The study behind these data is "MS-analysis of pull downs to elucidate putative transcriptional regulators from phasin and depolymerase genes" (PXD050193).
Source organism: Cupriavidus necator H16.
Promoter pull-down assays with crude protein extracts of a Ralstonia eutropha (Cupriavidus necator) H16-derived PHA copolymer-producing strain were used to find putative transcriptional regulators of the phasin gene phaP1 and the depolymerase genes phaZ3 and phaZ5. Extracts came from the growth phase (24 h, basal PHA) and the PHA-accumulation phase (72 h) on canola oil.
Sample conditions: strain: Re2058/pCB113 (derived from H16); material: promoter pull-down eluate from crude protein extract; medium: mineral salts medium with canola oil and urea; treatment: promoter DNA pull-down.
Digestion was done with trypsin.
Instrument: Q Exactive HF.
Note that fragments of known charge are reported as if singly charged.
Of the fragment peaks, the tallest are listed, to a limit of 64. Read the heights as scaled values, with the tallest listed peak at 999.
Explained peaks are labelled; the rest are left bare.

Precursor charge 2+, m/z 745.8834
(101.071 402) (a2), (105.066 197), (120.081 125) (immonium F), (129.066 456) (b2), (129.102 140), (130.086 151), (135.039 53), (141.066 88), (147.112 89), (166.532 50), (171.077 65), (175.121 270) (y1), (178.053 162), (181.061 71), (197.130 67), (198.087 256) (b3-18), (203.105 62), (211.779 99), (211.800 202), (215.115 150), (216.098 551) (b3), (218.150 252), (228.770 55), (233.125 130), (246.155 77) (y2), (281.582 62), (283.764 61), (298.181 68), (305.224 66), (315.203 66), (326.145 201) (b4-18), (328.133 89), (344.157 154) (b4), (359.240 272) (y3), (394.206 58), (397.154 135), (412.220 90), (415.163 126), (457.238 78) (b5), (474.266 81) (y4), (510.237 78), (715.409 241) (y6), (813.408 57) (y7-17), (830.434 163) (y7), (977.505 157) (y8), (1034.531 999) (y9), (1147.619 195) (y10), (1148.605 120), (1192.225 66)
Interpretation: GASQIGFDQIDLAR
Estimated confidence: firm
Theoretical neutral mass: 1489.7525 Da
Mass error: -0.2 ppm
Matched intensity: 60%
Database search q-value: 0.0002
From protein: DNA polymerase I (polA, Q0K851)
Residues: 490-503
Protein's organism: Cupriavidus necator
Measured neutral mass: 1489.752 Da
Order not fixed by the main ion series: G1-A2, Q9-I10